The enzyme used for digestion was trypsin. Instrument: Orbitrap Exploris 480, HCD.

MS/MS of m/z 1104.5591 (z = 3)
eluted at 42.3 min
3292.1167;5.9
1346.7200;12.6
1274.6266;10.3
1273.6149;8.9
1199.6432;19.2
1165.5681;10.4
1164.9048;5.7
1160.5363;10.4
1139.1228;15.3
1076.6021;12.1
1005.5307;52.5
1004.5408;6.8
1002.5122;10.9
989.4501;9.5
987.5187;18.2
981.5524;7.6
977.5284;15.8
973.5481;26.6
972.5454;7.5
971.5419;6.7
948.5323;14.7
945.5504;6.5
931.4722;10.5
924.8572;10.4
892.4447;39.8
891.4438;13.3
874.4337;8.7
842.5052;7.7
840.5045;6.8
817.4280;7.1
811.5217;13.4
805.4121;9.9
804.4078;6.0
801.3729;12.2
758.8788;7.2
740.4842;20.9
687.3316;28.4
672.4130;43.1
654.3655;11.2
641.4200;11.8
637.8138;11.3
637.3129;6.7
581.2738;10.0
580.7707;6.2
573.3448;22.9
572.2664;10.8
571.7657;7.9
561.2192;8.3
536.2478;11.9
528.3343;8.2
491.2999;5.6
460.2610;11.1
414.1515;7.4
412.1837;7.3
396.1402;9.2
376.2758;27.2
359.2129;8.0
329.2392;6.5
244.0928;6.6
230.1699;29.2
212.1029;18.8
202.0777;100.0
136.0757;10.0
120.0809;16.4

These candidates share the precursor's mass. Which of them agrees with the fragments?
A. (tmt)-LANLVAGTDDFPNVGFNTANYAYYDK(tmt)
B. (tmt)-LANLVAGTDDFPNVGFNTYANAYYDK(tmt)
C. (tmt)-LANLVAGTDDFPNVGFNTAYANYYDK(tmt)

Result: C, (tmt)-LANLVAGTDDFPNVGFNTAYANYYDK(tmt).

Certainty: high
Ions assigned: {"y1": 376.2758, "y2": 491.2999, "y3": 654.3655, "y4": 817.4280, "y5": 931.4722, "y6": 1002.5122, "y7": 1165.5681, "b3": 528.3343, "b4": 641.4200, "b5": 740.4842, "b6": 811.5217, "b10": 1199.6432, "b11": 1346.7200, "F immonium": 120.0809, "Y immonium": 136.0757, "intact tag": 230.1699}